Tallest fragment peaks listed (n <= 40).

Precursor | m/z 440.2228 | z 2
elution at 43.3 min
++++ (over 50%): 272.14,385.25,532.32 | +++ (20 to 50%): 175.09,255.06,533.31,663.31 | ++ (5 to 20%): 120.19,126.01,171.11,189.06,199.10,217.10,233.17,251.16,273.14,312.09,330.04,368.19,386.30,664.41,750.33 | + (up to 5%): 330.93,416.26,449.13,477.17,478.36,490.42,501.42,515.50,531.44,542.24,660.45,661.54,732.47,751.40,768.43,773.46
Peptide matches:
1. ESMFLPR (confident)
Formula: C39H62N10O11S
Monoisotopic mass: 878.4320 Da
Backbone bonds with an ion: 6 of 6
Organism: Mus musculus
Precursor neutral mass: 878.431 Da
Labelled peaks:
  175.09 y1 +R
  272.14 y2 +P
  385.25 y3 +L
  532.32 y4 +F
  663.31 y5 +M
  750.33 y6 +S
  217.10 b2 +ES
  368.19 y3-NH3
  199.10 b2-H2O
  330.04 b3-H2O
  477.17 b4-H2O
  189.06 a2
  120.19 Imm-F
  386.30 y3 M+1
  533.31 y4 M+1
  664.41 y5 M+1
  751.40 y6 M+1

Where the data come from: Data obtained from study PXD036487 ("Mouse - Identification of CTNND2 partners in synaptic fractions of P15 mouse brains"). This sample is of Mus musculus origin. The study seeks binding partners of the synaptic protein CTNND2 (delta-catenin) in developing synapses. Synaptic membrane fractions from postnatal day 15 mouse brains were immunoprecipitated with an anti-CTNND2 antibody or control rabbit IgG, and the bound proteins were identified by LC-MS/MS. Cleavage enzyme: trypsin. Recorded with HCD fragmentation (instrument: Orbitrap Fusion). Fragments were measured at unit resolution, so match them within 0.5 m/z.